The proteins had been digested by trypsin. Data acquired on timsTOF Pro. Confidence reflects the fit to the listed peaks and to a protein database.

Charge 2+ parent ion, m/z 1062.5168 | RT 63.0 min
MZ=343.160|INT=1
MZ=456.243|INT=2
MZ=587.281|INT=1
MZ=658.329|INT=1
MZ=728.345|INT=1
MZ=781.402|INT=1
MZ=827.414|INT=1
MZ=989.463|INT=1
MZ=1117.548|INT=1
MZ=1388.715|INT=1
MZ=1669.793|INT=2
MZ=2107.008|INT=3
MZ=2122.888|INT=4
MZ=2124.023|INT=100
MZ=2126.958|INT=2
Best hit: DINLMASVYPELHHYGHK [0.90]
Modified residues: none; Error: -3.2 ppm; Matched intensity: 86%; Bonds covered: 5 of 17; Measured neutral mass: 2123.019 Da; Order taken from the database: D1-N3, A6-Y9, P10-H17
Marked peaks:
- y(9), 1117.548
- b(3), 343.160
- b(4), 456.243
- b(5), 587.281
- b(17) 2+, 989.463
- prec, 2124.023